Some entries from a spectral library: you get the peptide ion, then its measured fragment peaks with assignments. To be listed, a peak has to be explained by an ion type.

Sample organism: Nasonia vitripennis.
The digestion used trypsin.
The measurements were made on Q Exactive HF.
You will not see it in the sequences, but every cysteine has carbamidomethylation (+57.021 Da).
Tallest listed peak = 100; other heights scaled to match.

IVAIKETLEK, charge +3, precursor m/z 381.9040
• 86.097,100 = immonium L/I
• 185.164,36 = a2
• 129.102,36 = y1-H2O
• 747.422,29 = y6
• 157.133,26 = internal AI-CO
• 147.112,17 = y1
• 466.276,16 = y8^2
• 619.328,14 = y5
• 515.810,12 = y9^2
• 84.081,11 = immonium K-NH3
• 374.215,9 = y6^2
• 130.086,9 = y1-NH3
• 213.159,9 = b2
• 430.757,7 = y7^2
• 171.112,6 = internal VA
• 860.508,6 = y7
• 490.284,6 = y4
• 601.315,6 = y5-H2O
• 143.117,6 = internal VA-CO
• 258.145,5 = y2-H2O
• 185.127,4 = internal AI
• 276.154,4 = y2
• 365.703,4 = y6-NH3^2
• 102.055,3 = immonium E
• 187.143,3 = internal TL-CO
• 472.273,3 = y4-H2O
• 389.238,2 = y3
• 242.185,2 = internal IK
• 284.194,2 = b3
• 729.406,1 = y6-H2O
• 215.138,1 = internal TL
• 84.045,1 = immonium E-H2O
• 344.178,1 = internal ETL
• 755.465,1 = b7
Match confidence: very strong